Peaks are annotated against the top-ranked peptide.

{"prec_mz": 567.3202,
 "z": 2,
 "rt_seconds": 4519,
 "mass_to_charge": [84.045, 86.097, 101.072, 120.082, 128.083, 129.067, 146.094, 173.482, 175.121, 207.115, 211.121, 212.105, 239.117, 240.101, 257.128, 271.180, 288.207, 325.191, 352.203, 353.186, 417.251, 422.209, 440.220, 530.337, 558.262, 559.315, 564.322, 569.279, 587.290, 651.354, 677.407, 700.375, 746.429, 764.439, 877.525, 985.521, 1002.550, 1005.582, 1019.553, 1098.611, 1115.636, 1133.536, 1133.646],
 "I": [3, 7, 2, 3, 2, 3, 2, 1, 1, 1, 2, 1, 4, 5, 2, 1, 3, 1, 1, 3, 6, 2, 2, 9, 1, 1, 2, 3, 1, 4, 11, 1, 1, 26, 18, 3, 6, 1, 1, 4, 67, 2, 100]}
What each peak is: 288.207: y2 +RL, 417.251: y3 +E, 530.337: y4 +I, 677.407: y5 +F, 764.439: y6 +S, 877.525: y7 +L, 1005.582: y8 +Q, 257.128: b2 +QQ, 1002.550: b8, 271.180: y2-NH3, 746.429: y6-H2O, 239.117: b2-H2O, 240.101: b2-NH3, 352.203: b3-H2O, 353.186: b3-NH3, 440.220: b4-NH3, 587.290: b5-NH3, 700.375: b6-NH3, 985.521: b8-NH3, 101.072: a1, 1133.646: parent, 84.045: imm. E-H2O, 86.097: imm. L/I, 120.082: imm. F
Top hit: QQLSFIERL (0.99)
Modified residues: none
Molecular formula: C51H84N14O15
Calculated monoisotopic mass: 1132.6241 Da
Precursor mass error: +1.6 ppm
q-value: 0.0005
From protein: Transformation/transcription domain-associated protein (TRRAP, Q9Y4A5)
Observed mass: 1132.626 Da
Order taken from the database: none

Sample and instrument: Material from Homo sapiens was analysed. Conditions of this sample: run type: fraction series; strain: SK-N-MC expressing HLA-A*02:01; material: cells; health: Ewing sarcoma; treatment: untreated; extract: HLA class I peptides (bb7.2 immunoprecipitation); fraction: 10. Enzyme field: none; sample not digested. The data come from Orbitrap Fusion.